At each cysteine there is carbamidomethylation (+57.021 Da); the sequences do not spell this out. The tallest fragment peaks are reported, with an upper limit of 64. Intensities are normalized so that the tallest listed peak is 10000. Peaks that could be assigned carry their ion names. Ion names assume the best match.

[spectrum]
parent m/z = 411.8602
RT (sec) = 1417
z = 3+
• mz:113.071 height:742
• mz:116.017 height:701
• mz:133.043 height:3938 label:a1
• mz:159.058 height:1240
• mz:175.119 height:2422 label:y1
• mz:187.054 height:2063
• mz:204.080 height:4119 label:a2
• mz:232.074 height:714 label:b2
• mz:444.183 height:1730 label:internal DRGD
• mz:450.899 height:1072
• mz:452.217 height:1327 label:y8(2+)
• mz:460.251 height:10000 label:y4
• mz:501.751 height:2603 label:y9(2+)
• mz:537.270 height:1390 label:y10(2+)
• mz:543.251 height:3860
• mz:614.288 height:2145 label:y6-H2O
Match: CAVDRGDPSTR
Reliability: 0.99
PTMs: only the fixed ones | Formula: C47H80N18O19S | Mass error: +1.6 ppm | Backbone bonds with an ion: 5 of 10 | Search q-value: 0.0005 | Taxon: Equus caballus | Order not fixed by the main ion series: D4-D7, P8-T10

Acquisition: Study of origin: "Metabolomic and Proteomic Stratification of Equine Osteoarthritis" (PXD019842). Organism of origin: Equus caballus. Conditions of this sample: material: synovial fluid; extract: ProteoMiner depleted. The proteins had been digested by trypsin. The instrument in this experiment was Q Exactive.